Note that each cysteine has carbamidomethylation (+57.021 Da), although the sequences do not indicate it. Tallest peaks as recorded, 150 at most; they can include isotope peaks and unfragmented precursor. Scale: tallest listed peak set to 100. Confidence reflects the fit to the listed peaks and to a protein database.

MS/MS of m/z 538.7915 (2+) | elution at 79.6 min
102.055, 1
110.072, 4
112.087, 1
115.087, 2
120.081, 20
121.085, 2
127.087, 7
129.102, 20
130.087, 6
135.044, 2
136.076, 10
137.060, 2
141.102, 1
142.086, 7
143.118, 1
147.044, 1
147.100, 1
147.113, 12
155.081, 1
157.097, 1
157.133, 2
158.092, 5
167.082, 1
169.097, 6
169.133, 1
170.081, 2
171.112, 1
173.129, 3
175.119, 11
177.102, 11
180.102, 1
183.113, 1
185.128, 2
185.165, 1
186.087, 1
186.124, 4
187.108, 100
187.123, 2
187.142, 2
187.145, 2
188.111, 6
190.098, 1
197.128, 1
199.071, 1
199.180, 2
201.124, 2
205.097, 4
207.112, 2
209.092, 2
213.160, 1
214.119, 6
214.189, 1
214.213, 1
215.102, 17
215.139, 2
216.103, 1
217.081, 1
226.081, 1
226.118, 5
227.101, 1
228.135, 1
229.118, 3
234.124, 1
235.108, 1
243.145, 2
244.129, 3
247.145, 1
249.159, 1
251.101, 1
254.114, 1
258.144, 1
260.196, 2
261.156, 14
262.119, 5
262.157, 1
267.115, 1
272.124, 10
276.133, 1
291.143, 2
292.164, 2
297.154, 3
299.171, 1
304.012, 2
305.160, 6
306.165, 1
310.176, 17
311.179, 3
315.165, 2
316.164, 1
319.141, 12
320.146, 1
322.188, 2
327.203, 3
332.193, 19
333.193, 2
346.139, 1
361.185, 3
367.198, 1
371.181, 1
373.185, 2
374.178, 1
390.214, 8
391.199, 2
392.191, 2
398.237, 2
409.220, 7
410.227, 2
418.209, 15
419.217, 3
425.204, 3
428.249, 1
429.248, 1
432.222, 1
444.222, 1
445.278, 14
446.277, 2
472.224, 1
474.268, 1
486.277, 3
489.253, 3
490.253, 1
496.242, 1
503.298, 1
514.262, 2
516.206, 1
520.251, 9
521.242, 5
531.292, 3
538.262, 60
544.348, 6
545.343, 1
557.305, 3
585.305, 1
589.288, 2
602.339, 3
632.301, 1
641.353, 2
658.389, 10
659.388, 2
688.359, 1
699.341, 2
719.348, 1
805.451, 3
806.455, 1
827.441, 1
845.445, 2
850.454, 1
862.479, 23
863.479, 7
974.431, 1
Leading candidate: DVGFNVIANK
Conf.: 0.99
Precursor mass error: +2.1 ppm | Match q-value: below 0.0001 | Source protein: Penicillin-binding protein (HCBAA847_1188, A0AAI8MNZ9) | Protein's organism: Helicobacter cinaedi | Observed mass: 1075.568 Da
What each peak is:
147.113: y1
261.156: y2
332.193: y3
445.278: y4
544.348: y5
658.389: y6
805.451: y7
862.479: y8
215.102: b2
272.124: b3
632.301: b6
129.102: y1-18
130.087: y1-17
243.145: y2-18
315.165: y3-17
428.249: y4-17
845.445: y8-17
254.114: b3-18
516.206: b5-17
187.108: a2
244.129: a3
157.097: int(VG)
157.133: int(IA-28)
158.092: int(AN-28)
177.102: int(GF-28)
185.128: int(IA)
185.165: int(VI-28)
186.087: int(AN)
186.124: int(NV-28)
205.097: int(GF)
213.160: int(VI)
214.119: int(NV)
234.124: int(FN-28)
262.119: int(FN)
299.171: int(IAN)
319.141: int(GFN)
327.203: int(NVI)
361.185: int(FNV)
398.237: int(NVIA)
418.209: int(VGFN)
474.268: int(FNVI)
120.081: imm. F
121.085: imm. F iso1
216.103: b2 iso1
262.157: y2 iso1
320.146: int(GFN) iso1
333.193: y3 iso1
446.277: y4 iso1
659.388: y6 iso1
806.455: y7 iso1
863.479: y8 iso1

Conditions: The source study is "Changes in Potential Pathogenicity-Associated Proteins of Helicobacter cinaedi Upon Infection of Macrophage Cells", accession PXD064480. The sample material stems from Helicobacter cinaedi CCUG 18818 = ATCC BAA-847. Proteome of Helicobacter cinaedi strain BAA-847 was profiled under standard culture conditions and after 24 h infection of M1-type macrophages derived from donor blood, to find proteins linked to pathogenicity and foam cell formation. Recorded for this sample: strain: ATCC BAA-847. The proteins underwent trypsin digestion. The measurements were made on Q Exactive HF.